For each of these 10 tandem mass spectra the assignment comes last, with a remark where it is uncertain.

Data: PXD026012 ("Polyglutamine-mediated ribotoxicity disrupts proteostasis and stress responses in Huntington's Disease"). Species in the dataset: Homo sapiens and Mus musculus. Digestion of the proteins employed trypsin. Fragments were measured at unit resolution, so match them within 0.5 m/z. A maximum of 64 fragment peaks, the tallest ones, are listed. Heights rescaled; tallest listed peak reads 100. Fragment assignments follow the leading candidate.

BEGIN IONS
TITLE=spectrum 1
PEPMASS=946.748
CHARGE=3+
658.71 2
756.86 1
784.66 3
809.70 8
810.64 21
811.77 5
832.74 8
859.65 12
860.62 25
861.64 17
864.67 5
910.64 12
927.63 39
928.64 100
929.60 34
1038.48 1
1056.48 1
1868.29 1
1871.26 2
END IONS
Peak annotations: [(859.65, "y7"), (860.62, "y14 2+"), (864.67, "b14 2+")]
Top candidate: NC[+57.0215]PDRTC[+57.0215]QSGYTKC[+57.0215]HNSNIC[+57.0215]IPR
Conf.: low
Measured neutral mass: 2837.222 Da

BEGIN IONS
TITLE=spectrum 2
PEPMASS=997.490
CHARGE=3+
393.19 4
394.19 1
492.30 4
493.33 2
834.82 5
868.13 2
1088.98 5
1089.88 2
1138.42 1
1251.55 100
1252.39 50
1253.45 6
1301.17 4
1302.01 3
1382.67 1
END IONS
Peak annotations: no assignments
Top candidate: GFPGPEGPKGEPGVMGPFGMPGASIPGPSGPK
Conf.: low
Measured neutral mass: 2989.448 Da

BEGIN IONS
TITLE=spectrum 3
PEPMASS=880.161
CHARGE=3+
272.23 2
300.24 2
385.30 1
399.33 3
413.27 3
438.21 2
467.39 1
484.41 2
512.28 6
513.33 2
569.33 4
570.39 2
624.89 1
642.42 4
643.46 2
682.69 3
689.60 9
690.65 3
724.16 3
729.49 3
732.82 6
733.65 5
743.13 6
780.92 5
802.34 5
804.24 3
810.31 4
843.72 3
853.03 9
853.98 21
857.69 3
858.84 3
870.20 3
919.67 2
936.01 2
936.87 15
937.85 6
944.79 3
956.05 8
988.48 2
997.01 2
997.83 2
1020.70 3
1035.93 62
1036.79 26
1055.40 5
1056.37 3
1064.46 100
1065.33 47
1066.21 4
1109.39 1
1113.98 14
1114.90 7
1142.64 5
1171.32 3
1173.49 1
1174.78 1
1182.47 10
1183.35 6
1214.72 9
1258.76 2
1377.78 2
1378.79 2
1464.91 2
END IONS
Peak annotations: [(936.87, "y18 2+"), (1035.93, "y20 2+"), (1064.46, "y21 2+"), (1113.98, "y22 2+"), (413.27, "b4"), (512.28, "b5"), (569.33, "b6"), (513.33, "b5 isotope"), (570.39, "b6 isotope")]
Top candidate: ALDLVGPTPATPAAPGERNPVVLLNR
Conf.: fairly high
Calculated monoisotopic mass: 2637.4602 Da | Matched intensity: 42% | Bonds covered: 4 of 25 | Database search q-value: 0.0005 | From protein: Double-stranded RNA-specific editase B2 (ADARB2, Q9NS39) | Measured neutral mass: 2637.461 Da | Order not fixed by the main ion series: A1-L4, P7-T8, P9-R26

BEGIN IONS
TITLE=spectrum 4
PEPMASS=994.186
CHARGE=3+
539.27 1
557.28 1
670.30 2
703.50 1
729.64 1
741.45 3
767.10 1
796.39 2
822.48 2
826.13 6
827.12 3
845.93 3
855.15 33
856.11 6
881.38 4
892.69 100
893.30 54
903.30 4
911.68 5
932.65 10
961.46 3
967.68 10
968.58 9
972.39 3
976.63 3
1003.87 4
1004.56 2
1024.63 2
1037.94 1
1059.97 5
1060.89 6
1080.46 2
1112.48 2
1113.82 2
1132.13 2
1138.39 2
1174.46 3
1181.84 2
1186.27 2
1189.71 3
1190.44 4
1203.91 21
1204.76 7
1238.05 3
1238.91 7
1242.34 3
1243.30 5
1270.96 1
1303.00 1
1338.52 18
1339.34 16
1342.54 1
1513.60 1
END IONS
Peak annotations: [(961.46, "y19 2+"), (1189.71, "b9"), (855.15, "b14 2+"), (932.65, "y10 or b7"), (1338.52, "b25-H2O 2+ or y25-NH3 2+")]
Top candidate: C[+57.0215]KHIHQKQETPQPPIPEGGVSTSVGLR
Conf.: fairly high
Calculated monoisotopic mass: 2979.5349 Da | Matched intensity: 17% | Bonds covered: 3 of 26 | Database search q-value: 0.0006 | From protein: Divergent paired-related homeobox (DPRX, A6NFQ7) | Measured neutral mass: 2979.536 Da | Order not fixed by the main ion series: C1-Q8, T10-P14, I15-R27

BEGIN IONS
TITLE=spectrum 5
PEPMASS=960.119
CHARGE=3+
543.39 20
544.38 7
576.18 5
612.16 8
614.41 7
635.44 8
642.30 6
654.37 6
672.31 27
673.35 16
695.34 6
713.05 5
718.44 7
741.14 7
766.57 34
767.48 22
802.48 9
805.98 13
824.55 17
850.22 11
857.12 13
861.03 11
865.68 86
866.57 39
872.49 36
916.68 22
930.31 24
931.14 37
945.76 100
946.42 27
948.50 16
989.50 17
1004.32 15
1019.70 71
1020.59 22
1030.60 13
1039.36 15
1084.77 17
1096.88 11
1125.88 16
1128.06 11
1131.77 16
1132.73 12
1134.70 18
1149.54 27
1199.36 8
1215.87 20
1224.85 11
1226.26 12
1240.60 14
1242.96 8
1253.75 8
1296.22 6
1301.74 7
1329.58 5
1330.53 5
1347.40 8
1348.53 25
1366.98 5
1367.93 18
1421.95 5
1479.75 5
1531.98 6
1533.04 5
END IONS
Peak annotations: [(543.39, "y4"), (672.31, "y5"), (872.49, "y7"), (1019.70, "y8"), (1531.98, "y12"), (766.57, "y12 2+"), (865.68, "y14 2+"), (945.76, "y15 2+"), (1215.87, "y19 2+"), (989.50, "b8"), (1149.54, "b9"), (930.31, "b15 2+"), (1004.32, "b16 2+"), (654.37, "y5-H2O"), (1301.74, "y10-H2O"), (695.34, "b6-H2O"), (1329.58, "b11-H2O"), (544.38, "y4 isotope"), (673.35, "y5 isotope"), (1020.59, "y8 isotope"), (1533.04, "y12 isotope")]
Top candidate: VTFTYTEFC[+57.0215]PTPDNWFSIEPWLK
Conf.: fairly high
Calculated monoisotopic mass: 2877.3360 Da | Matched intensity: 50% | Bonds covered: 8 of 22 | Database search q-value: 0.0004 | From protein: Serine protease FAM111B (FAM111B, Q6SJ93) | Measured neutral mass: 2877.335 Da | Order not fixed by the main ion series: V1-T4, Y5-F8, P10-T11, P12-W15, S17-I18, P20-K23

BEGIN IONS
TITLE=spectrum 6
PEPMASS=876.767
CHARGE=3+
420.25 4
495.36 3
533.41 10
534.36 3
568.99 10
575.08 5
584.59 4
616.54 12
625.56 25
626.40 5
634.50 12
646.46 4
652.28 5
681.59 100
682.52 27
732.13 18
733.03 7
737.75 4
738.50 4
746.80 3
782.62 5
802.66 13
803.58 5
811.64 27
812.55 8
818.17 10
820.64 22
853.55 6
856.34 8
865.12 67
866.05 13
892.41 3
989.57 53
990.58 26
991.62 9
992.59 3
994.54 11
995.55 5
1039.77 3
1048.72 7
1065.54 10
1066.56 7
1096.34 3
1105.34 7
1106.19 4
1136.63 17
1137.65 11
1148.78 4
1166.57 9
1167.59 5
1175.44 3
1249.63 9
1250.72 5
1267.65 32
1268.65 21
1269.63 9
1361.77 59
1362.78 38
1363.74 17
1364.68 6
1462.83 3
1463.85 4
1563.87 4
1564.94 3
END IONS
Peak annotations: [(420.25, "y4"), (533.41, "y5"), (646.46, "y6"), (892.41, "y8"), (989.57, "y9"), (495.36, "y9 2+"), (1136.63, "y10"), (568.99, "y10 2+"), (1361.77, "y12"), (681.59, "y12 2+"), (1462.83, "y13"), (732.13, "y13 2+"), (1563.87, "y14"), (782.62, "y14 2+"), (818.17, "y15 2+"), (1249.63, "b12-NH3"), (990.58, "y9 isotope"), (1250.72, "b12-NH3 isotope"), (1362.78, "y12 isotope"), (1564.94, "y14 isotope")]
Top candidate: GHNGWVTQIATTPQFPDMILSASR as its M+1 isotope
Conf.: fairly high
Calculated monoisotopic mass: 2626.2962 Da | Matched intensity: 45% | Bonds covered: 10 of 23 | Measured neutral mass: 2627.279 Da (M+1 peak) | Order not fixed by the main ion series: G1-I9, P13-Q14, D17-M18, S21-R24

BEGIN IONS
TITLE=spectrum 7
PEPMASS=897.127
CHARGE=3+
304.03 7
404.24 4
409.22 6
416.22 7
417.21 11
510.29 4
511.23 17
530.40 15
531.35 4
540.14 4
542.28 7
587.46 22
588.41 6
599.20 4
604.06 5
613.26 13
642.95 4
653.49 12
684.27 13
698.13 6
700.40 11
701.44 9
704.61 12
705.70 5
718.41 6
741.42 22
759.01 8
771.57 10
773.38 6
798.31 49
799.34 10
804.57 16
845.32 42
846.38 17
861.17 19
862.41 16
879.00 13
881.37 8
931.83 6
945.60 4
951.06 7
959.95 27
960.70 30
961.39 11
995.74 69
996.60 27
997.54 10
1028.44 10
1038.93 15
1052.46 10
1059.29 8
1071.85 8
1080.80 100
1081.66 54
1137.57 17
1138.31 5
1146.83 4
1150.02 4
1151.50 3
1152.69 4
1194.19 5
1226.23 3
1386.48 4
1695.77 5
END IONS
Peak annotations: [(599.20, "y4"), (700.40, "y5"), (653.49, "y10 2+"), (1052.46, "y17 2+"), (1080.80, "y18 2+"), (1146.83, "y19 2+"), (995.74, "b17 2+"), (1137.57, "y19-H2O 2+"), (511.23, "b4-H2O"), (845.32, "a7"), (684.27, "b12-H2O 2+ or b12-NH3 2+")]
Top candidate: LRQMGTWLKVNGEAIYETHTWR
Conf.: fairly high
Calculated monoisotopic mass: 2688.3595 Da | Matched intensity: 33% | Bonds covered: 6 of 21 | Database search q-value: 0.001 | From protein: Plasma alpha-L-fucosidase (Fuca2, Q99KR8) | Measured neutral mass: 2688.359 Da | Order not fixed by the main ion series: L1-Q3, T6-G12, E13-E17, H19-R22

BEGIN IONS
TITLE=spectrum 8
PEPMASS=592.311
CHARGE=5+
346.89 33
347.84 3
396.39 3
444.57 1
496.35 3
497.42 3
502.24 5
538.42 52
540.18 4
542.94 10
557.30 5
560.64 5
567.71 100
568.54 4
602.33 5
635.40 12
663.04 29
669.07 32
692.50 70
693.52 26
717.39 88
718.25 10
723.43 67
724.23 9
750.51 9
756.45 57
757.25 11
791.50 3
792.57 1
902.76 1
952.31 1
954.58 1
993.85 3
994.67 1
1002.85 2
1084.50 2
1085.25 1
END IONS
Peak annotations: [(791.50, "y7"), (396.39, "y7 2+"), (954.58, "y8"), (497.42, "b4"), (1084.50, "b19 2+"), (723.43, "b19 3+"), (663.04, "b18-H2O 3+ or y17-H2O 3+"), (669.07, "b18 3+ or y17 3+"), (792.57, "y7 isotope")]
Top candidate: LRNIAKVASQVHAFQENPYTFSPDPK
Conf.: low
Measured neutral mass: 2956.519 Da

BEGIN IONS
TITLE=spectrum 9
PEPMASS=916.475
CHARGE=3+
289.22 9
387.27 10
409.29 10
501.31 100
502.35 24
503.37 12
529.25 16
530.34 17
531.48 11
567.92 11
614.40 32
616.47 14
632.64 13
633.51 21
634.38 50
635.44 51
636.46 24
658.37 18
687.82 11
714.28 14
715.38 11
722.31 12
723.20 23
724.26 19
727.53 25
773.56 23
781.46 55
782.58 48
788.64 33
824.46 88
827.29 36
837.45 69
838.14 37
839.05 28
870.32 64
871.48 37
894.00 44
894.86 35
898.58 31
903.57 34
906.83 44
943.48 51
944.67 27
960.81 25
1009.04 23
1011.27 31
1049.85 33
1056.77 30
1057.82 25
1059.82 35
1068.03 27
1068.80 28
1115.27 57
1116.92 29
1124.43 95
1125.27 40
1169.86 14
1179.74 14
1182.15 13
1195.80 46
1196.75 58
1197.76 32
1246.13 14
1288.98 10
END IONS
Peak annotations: [(289.22, "y2"), (501.31, "y4"), (614.40, "y5"), (727.53, "y6"), (943.48, "y8"), (1056.77, "y9"), (1169.86, "y10"), (635.44, "y16 3+"), (1009.04, "y17 2+"), (1246.13, "y21 2+"), (530.34, "b4"), (1011.27, "b17 2+"), (1068.03, "b18 2+"), (1124.43, "b19 2+"), (387.27, "y3-NH3"), (714.28, "b6-H2O"), (502.35, "y4 isotope"), (944.67, "y8 isotope"), (1057.82, "y9 isotope")]
Top candidate: QQC[+57.0215]LMALDTFKELLITDLLPDNR
Conf.: high
Calculated monoisotopic mass: 2746.4034 Da | Matched intensity: 31% | Bonds covered: 11 of 22 | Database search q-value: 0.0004 | From protein: CCAAT/enhancer-binding protein zeta (CEBPZ, Q03701) | Measured neutral mass: 2746.403 Da | Order not fixed by the main ion series: C3-L4, M5-A6, D8-L13, T16-D17, P20-D21, N22-R23

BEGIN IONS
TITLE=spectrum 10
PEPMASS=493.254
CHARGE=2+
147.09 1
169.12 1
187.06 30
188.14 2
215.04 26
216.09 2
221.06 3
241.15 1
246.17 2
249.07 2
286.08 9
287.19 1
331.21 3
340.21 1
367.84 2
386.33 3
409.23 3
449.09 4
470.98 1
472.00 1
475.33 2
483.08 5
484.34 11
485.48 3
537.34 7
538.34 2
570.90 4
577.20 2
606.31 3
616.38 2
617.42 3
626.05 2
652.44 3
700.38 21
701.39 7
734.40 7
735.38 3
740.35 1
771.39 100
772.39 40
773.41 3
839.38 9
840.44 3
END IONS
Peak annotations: [(147.09, "y1"), (246.17, "y2"), (409.23, "y3"), (537.34, "y4"), (700.38, "y5"), (771.39, "y6"), (386.33, "y6 2+"), (215.04, "b2"), (286.08, "b3"), (449.09, "b4"), (577.20, "b5"), (740.35, "b6"), (839.38, "b7"), (187.06, "a2"), (484.34, "parent-H2O 2+"), (538.34, "y4 isotope"), (701.39, "y5 isotope"), (772.39, "y6 isotope"), (840.44, "b7 isotope")]
Top candidate: DVAYQYVK
Conf.: fairly high
Calculated monoisotopic mass: 984.4916 Da | Matched intensity: 82% | Bonds covered: 6 of 7 | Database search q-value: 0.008 | Measured neutral mass: 984.493 Da | Order not fixed by the main ion series: D1-V2